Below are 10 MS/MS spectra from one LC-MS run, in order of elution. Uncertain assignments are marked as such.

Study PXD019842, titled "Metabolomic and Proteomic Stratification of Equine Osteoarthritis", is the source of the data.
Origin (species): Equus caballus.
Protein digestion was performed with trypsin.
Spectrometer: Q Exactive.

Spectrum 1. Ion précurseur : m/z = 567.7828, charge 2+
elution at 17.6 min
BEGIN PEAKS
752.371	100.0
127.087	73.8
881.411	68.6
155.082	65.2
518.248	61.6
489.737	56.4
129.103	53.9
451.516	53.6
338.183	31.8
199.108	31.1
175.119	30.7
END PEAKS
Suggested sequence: VGPENDK[Carbamidomethyl]YR (confidence 50%) or VGPEND[Carbamidomethyl]KYR (confidence 25%) or something unlisted (confidence 25%)
These differ only in where the modification sits.
Neutral mass: 1133.551 Da
Peak annotations for the leading candidate: y1 (175.119), y2 (338.183), y5 (752.371), y6 (881.411), y7²⁺ (489.737), y8²⁺ (518.248), a2 (129.103), internal GP-CO (127.087), internal GP (155.082)

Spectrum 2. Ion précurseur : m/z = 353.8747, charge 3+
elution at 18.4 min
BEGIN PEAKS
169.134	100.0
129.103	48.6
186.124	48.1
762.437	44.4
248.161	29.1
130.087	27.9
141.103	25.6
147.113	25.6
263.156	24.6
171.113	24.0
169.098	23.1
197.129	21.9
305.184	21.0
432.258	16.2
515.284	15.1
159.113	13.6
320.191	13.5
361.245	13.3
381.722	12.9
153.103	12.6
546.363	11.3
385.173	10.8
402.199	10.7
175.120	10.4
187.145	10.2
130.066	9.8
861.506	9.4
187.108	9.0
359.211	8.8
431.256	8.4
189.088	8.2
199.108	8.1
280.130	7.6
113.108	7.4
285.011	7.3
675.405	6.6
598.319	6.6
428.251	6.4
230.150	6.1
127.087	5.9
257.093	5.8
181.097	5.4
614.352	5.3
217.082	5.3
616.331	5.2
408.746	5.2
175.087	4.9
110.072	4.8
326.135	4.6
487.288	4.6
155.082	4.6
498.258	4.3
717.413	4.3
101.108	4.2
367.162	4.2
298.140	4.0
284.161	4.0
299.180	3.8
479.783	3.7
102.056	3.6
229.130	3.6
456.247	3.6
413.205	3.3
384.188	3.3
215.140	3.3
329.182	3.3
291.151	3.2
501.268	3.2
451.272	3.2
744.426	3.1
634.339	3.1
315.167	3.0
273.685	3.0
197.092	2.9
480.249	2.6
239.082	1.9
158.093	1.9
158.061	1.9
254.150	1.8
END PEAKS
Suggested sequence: TPVSEK[Carbamidomethyl]ITK (confidence 90%)
Mass error: +4.8 ppm | Cleavages seen: 8 of 8 | Source protein: Albumin (ALB, P35747) | Protein's organism: Equus caballus | Neutral mass: 1058.602 Da | Stretches of unproven order: none
Peak annotations: y1 (147.113), y2 (248.161), y3 (361.245), y4 (546.363), y4²⁺ (273.685), y5 (675.405), y6 (762.437), y6²⁺ (381.722), y7 (861.506), y7²⁺ (431.256), y8²⁺ (479.783), y8³⁺ (320.191), b2 (199.108), y1-H2O (129.103), y1-NH3 (130.087), y2-H2O (230.150), y6-H2O (744.426), b2-H2O (181.097), a2 (171.113), internal PVS (284.161), internal SEK[Carbamidomethyl]-H2O (384.188), internal SEK[Carbamidomethyl] (402.199), internal PVSE (413.205), internal EK[Carbamidomethyl]I (428.251), internal VSEK[Carbamidomethyl] (501.268), internal SEK[Carbamidomethyl]I (515.284), internal PVSEK[Carbamidomethyl] (598.319), imm. K (101.108), imm. E (102.056)

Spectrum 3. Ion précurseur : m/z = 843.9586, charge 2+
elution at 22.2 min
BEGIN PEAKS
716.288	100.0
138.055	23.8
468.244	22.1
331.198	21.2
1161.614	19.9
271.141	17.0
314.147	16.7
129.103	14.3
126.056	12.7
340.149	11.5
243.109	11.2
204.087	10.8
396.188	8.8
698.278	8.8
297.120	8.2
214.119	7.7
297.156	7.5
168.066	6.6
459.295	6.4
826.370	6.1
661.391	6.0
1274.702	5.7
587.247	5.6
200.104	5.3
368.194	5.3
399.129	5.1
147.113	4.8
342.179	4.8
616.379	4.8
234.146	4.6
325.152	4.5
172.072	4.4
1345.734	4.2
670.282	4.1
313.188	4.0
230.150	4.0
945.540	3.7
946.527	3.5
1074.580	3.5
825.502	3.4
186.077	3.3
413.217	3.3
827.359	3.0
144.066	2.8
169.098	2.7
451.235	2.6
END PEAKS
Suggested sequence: VNGAAISQ[Deamidated]GVQTTKPSK (confidence 55%) or VNGAAISQGVQ[Deamidated]TTKPSK (confidence 40%)
These differ only in where the modification sits.
Source protein: Immmunoglobulin lambda light chain variable region (IGL, A0A0A1E6L5) | Protein's organism: Equus caballus | Neutral mass: 1685.903 Da
Peak annotations for the leading candidate: y1 (147.113), y2 (234.146), y3 (331.198), y4 (459.295), y6 (661.391), y9 (945.540), y10 (1074.580), y11 (1161.614), y12 (1274.702), y13 (1345.734), b2 (214.119), b3 (271.141), b4 (342.179), b5 (413.217), y1-H2O (129.103), y3-H2O (313.188), b4-NH3 (325.152), b5-NH3 (396.188), internal GAA (200.104), internal NGA (243.109), internal NGAA (314.147)

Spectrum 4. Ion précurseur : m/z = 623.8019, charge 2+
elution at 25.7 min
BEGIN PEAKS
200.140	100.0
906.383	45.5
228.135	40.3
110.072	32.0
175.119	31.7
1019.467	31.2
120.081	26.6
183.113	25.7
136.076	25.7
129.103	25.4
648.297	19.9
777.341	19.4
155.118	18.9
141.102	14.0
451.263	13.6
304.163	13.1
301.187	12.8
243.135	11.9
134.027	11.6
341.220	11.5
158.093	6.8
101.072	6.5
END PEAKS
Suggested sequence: NLIEQ[Deamidated]TNEER (confidence 95%)
Mass error: +4.4 ppm | Cleavages seen: 6 of 9 | Source protein: Clusterin (CLU, Q29482) | Protein's organism: Equus caballus | Neutral mass: 1245.589 Da | Stretches of unproven order: N1-L2, T6-E8
Peak annotations: y1 (175.119), y2 (304.163), y5 (648.297), y6 (777.341), y7 (906.383), y8 (1019.467), b2 (228.135), b3 (341.220), y1-NH3 (158.093), a2 (200.140), internal IE (243.135)

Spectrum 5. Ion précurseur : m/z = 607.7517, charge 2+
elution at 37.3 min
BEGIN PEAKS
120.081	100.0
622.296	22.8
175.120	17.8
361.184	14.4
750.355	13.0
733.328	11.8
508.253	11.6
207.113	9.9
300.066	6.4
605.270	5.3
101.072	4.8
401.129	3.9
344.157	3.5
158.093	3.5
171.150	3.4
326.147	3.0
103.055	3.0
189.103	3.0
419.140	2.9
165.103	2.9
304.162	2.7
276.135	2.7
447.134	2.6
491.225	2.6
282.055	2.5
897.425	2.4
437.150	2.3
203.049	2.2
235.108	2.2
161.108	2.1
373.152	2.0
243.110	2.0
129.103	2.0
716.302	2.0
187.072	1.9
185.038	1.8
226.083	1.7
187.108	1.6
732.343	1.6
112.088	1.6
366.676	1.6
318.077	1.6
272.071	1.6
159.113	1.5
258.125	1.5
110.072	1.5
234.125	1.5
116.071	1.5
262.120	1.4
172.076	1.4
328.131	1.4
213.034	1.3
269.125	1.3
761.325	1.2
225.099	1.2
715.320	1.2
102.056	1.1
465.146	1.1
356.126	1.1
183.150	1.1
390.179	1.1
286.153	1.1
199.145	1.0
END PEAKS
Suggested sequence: C[Pyro-carbamidomethyl]SSFQNFGER (confidence 75%) or something unlisted (confidence 25%)
Neutral mass: 1213.489 Da
Peak annotations: y1 (175.120), y2 (304.162), y3 (361.184), y4 (508.253), y5 (622.296), y6 (750.355), y7 (897.425), b3 (318.077), b4 (465.146), y1-NH3 (158.093), y2-H2O (286.153), y3-NH3 (344.157), y4-NH3 (491.225), y5-NH3 (605.270), y6-H2O (732.343), y6-NH3 (733.328), y6-H2O²⁺ (366.676), b2-H2O (213.034), b3-H2O (300.066), b4-H2O (447.134), a2 (203.049), a4 (437.150), internal GE (187.072), internal SF-CO (207.113), internal NF-CO (234.125), internal SF (235.108), internal QN (243.110), internal NF (262.120), internal FQ (276.135), internal FQN (390.179), imm. Q (101.072), imm. E (102.056), imm. R-NH3 (112.088), imm. F (120.081)

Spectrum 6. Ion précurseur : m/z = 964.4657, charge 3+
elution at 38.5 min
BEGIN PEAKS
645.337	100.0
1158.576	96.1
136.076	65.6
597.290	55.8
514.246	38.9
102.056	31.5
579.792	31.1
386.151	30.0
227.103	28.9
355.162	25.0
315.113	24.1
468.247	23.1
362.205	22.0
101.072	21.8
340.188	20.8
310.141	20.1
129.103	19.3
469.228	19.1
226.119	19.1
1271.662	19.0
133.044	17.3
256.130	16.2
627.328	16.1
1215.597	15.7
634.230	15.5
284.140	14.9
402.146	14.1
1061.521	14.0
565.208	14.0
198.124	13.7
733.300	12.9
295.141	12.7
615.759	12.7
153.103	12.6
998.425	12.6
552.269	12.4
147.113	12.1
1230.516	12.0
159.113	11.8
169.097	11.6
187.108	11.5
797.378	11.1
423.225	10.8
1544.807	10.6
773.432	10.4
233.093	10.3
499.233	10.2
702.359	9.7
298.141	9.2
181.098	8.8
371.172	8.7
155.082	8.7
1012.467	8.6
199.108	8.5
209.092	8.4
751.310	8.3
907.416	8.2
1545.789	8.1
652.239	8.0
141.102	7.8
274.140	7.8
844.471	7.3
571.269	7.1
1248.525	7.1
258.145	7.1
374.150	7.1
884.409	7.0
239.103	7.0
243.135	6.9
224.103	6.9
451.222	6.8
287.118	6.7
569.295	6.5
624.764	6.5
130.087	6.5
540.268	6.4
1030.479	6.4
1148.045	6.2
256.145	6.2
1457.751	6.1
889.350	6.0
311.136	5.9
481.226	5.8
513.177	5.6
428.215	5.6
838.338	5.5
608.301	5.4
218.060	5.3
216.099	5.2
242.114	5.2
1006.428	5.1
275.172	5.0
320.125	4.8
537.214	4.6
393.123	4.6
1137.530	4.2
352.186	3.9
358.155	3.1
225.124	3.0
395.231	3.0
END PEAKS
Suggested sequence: [Carbamidomethyl]-APELEPSGC[Carbamidomethyl]YSVSSVLPGC[Carbamidomethyl]AKPWSQK (confidence 70%) or something unlisted (confidence 30%)
Neutral mass: 2890.375 Da
Peak annotations: y1 (147.113), y2 (275.172), y3 (362.205), y5 (645.337), y6 (773.432), y7 (844.471), y9 (1061.521), y10 (1158.576), y10²⁺ (579.792), y11 (1271.662), y13 (1457.751), y14 (1544.807), y21²⁺ (1148.045), b2 (226.119), b3 (355.162), b4 (468.247), b5 (597.290), b9 (998.425), b11 (1248.525), y1-H2O (129.103), y1-NH3 (130.087), y2-NH3 (258.145), y5-H2O (627.328), b11-H2O (1230.516), a1 (101.072), a2 (198.124), a5 (569.295), internal PG (155.082), internal SV-CO (159.113), internal SV-H2O (169.097), internal SV (187.108), internal PE-CO (199.108), internal PE-H2O (209.092), internal SQ (216.099), internal GC[Carbamidomethyl] (218.060), internal PSG-H2O (224.103), internal EL-H2O (225.124), internal PE (227.103), internal PSG (242.114), internal EL (243.135), internal SVS-H2O (256.130), internal PW-CO (256.145), internal SVS (274.140), internal PW (284.140), internal PGC[Carbamidomethyl] (315.113), internal PEL (340.188), internal PWS (371.172), internal PGC[Carbamidomethyl]A (386.151), internal PSGC[Carbamidomethyl] (402.146), internal PELE (469.228), internal PWSQ (499.233), internal PGC[Carbamidomethyl]AK (514.246), internal PSGC[Carbamidomethyl]Y (565.208), internal PSGC[Carbamidomethyl]YS (652.239), imm. E (102.056), imm. C(cam) (133.044), imm. Y (136.076)

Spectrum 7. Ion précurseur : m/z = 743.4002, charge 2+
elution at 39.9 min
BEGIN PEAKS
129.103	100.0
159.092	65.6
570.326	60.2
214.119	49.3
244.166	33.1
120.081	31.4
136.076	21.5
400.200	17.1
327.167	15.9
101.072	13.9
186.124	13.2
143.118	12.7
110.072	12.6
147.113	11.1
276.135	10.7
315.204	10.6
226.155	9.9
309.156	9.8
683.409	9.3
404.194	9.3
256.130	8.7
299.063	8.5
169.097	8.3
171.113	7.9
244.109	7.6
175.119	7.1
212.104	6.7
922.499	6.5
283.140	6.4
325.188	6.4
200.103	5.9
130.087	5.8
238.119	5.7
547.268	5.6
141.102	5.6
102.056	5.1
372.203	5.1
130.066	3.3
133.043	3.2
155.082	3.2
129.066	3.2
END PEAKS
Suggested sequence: [Carbamidomethyl]-VGWFQQIPGTAPK (confidence 70%) or something unlisted (confidence 30%)
Neutral mass: 1484.786 Da
Peak annotations: y1 (147.113), y2 (244.166), y3 (315.204), y6 (570.326), y7 (683.409), b2 (214.119), b3 (400.200), b4 (547.268), y1-NH3 (130.087), y2-H2O (226.155), y9-NH3 (922.499), a1 (129.103), a2 (186.124), a3 (372.203), internal AP-CO (141.102), internal PG (155.082), internal AP (169.097), internal PGT-H2O (238.119), internal GW (244.109), internal PGT (256.130), internal FQ (276.135), internal PGTA (327.167), internal FQQ (404.194), imm. Q (101.072), imm. F (120.081), imm. W (159.092)

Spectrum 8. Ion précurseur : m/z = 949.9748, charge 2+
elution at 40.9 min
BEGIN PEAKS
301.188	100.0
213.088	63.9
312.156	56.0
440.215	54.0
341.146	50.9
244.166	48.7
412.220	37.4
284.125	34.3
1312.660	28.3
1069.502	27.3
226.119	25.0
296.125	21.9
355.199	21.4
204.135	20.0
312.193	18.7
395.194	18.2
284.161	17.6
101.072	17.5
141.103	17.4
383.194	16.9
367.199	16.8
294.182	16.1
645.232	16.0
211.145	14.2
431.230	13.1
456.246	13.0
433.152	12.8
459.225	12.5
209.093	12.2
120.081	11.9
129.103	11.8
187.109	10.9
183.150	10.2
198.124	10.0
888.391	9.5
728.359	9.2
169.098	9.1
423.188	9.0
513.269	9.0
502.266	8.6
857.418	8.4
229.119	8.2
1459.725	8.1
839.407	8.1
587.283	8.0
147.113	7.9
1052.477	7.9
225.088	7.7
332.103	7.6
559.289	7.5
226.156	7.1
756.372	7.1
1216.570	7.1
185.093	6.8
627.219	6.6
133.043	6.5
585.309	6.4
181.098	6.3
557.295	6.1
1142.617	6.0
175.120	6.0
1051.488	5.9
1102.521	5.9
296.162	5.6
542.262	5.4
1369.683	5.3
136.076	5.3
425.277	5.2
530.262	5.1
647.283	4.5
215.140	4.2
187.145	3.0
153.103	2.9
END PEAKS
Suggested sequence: [Carbamidomethyl]-APDVFPLTIC[Carbamidomethyl]GNTPDPK (confidence 70%) or something unlisted (confidence 30%)
Neutral mass: 1897.935 Da
Peak annotations: y1 (147.113), y2 (244.166), y4 (456.246), y5 (557.295), y7 (728.359), y8 (888.391), y10 (1102.521), y12 (1312.660), y13 (1459.725), b2 (226.119), b3 (341.146), b4 (440.215), b5 (587.283), y1-H2O (129.103), y2-H2O (226.156), a1 (101.072), a2 (198.124), a4 (412.220), a5 (559.289), internal PLT-H2O (294.182), internal PDV (312.156), internal PLT (312.193), internal C[Carbamidomethyl]GN (332.103), internal PLTI (425.277), internal C[Carbamidomethyl]GNT (433.152), internal PDVF (459.225), internal PLTIC[Carbamidomethyl] (585.309), imm. F (120.081), imm. C(cam) (133.043)

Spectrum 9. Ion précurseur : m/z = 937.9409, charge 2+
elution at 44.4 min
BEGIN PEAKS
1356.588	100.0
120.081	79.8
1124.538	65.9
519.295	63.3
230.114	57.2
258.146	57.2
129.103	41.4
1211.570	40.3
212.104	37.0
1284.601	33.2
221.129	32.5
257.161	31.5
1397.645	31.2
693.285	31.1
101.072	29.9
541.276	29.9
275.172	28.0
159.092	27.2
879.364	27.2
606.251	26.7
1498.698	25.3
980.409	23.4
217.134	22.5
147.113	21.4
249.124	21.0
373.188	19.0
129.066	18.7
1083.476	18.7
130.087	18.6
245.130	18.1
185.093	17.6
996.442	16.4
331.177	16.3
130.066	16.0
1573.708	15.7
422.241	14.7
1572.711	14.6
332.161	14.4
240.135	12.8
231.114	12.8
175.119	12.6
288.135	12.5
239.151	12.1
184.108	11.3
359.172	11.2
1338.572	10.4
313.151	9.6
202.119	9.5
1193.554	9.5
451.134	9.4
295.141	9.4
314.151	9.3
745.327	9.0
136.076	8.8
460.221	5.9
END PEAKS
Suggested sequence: GATFTWSPLSGNDPFQK and a sodium ion in place of a proton (+21.982 Da), position not fixed by the fragments (confidence 90%)
Neutral mass: 1873.867 Da
Peak annotations: y1 (147.113), y2 (275.172), y3 (422.241), y4 (519.295), y10 (1124.538), y11 (1211.570), y12 (1397.645), y13 (1498.698), b2 (129.066), b3 (230.114), b13 (1356.588), y1-H2O (129.103), y1-NH3 (130.087), y2-H2O (257.161), y2-NH3 (258.146), y11-H2O (1193.554), b3-H2O (212.104), b4-H2O (359.172), b5-H2O (460.221), b13-H2O (1338.572), a2 (101.072), a3 (202.119), internal SP (185.093), internal PF-CO (217.134), internal TF-CO (221.129), internal TF-H2O (231.114), internal PF (245.130), internal TF (249.124), internal TW (288.135), internal PFQ (373.188), internal PLSGND[Cation:Na] (606.251), imm. F (120.081), imm. W (159.092)

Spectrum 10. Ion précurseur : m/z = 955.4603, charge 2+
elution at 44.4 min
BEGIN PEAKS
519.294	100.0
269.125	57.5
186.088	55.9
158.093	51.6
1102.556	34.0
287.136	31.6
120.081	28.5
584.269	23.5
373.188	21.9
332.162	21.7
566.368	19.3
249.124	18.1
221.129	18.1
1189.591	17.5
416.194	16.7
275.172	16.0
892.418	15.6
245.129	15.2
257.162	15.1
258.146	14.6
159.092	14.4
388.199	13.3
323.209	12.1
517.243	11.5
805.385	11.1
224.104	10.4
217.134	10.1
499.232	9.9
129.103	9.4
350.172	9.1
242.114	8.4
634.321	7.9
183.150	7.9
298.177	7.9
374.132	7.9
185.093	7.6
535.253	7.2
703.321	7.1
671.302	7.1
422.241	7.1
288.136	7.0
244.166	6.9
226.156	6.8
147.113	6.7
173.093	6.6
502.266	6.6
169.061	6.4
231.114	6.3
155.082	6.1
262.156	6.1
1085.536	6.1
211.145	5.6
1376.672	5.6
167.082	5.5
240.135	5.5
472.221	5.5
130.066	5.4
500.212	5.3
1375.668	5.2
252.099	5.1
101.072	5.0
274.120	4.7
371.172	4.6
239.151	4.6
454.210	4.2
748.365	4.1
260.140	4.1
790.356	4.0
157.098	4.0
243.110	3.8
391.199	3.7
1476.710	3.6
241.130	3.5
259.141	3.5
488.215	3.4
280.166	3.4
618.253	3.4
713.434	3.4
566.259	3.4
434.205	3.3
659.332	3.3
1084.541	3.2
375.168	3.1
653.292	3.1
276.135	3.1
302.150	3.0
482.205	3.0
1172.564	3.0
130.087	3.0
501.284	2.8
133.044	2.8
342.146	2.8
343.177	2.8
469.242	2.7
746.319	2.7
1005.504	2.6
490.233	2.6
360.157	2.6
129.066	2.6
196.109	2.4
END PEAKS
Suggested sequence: [Carbamidomethyl]-GATFTWSPLSGNDPFQK (confidence 75%) or something unlisted (confidence 25%)
Neutral mass: 1908.906 Da
Peak annotations: y1 (147.113), y2 (275.172), y3 (422.241), y4 (519.294), y5 (634.321), y6 (748.365), y7 (805.385), y8 (892.418), y9 (1005.504), y10 (1102.556), y11 (1189.591), y12 (1375.668), y13 (1476.710), b2 (186.088), b3 (287.136), b4 (434.205), b5 (535.253), y1-H2O (129.103), y1-NH3 (130.087), y2-H2O (257.162), y2-NH3 (258.146), y4-H2O (501.284), y4-NH3 (502.266), y10-H2O (1084.541), y10-NH3 (1085.536), y11-NH3 (1172.564), b3-H2O (269.125), b4-H2O (416.194), b5-H2O (517.243), b6-H2O (703.321), b7-H2O (790.356), a2 (158.093), a3 (259.141), internal AT-H2O (155.082), internal SP-CO (157.098), internal SP-H2O (167.082), internal AT (173.093), internal PL-CO (183.150), internal SP (185.093), internal PL (211.145), internal PF-CO (217.134), internal TF-CO (221.129), internal TF-H2O (231.114), internal PF (245.129), internal TF (249.124), internal TW-CO (260.140), internal WS (274.120), internal FQ (276.135), internal SPL-H2O (280.166), internal TW (288.136), internal SPL (298.177), internal TFT-H2O (332.162), internal TFT (350.172), internal DPF (360.157), internal WSP (371.172), internal PFQ (373.188), internal SGND (374.132), internal TWS (375.168), internal PLSGN (469.242), internal TWSP (472.221), internal DPFQ (488.215), internal PLSGND (584.269), imm. Q (101.072), imm. F (120.081), imm. W (159.092), y12 isotope (1376.672)